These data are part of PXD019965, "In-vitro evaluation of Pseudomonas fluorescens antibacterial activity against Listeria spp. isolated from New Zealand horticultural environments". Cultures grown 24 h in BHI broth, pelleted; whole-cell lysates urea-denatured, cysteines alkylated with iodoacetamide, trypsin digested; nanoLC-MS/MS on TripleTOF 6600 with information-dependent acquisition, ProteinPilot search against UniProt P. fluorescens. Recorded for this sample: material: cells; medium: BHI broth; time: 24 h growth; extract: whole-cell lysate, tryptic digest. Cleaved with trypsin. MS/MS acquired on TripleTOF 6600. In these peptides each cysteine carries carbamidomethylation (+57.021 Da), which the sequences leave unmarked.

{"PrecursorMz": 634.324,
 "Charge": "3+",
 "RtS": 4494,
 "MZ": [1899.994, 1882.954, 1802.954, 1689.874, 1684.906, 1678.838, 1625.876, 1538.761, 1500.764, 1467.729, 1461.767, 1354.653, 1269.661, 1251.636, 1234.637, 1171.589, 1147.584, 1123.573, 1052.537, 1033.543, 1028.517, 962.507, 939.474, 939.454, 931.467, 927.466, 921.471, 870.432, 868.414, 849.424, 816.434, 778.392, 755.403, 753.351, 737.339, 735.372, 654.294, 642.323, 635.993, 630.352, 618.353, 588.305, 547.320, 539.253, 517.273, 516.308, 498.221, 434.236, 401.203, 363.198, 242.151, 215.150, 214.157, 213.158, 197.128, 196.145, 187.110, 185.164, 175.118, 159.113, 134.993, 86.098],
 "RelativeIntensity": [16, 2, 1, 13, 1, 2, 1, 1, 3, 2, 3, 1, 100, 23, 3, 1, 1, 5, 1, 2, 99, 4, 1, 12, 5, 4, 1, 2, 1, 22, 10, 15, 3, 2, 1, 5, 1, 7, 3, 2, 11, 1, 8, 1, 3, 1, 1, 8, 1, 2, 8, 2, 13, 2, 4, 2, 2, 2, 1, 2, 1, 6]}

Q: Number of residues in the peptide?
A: Length: 18 residues.

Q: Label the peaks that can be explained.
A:
175.118: y1
363.198: y3
434.236: y4
547.320: y5
618.353: y6
778.392: y7
849.424: y8
962.507: y9
1033.543: y10
517.273: y10^2
1147.584: y11
1500.764: y14
187.110: b2
401.203: b4
868.414: b8
939.454: b9
1052.537: b10
1123.573: b11
1354.653: b13
1467.729: b14
1538.761: b15
737.339: b7-NH3
159.113: a2
539.253: int. PQQNA
86.098: imm L/I

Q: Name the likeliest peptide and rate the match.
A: SVVDPQQNALACALATSR
Certainty: 0.99

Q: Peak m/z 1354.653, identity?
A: The signal at m/z 1354.653 corresponds to b13, namely the first 13 residues (SVVDPQQNALACA), charge 1+.

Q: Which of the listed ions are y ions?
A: y1, y3, y4, y5, y6, y7, y8, y9, y10, y11 and y14.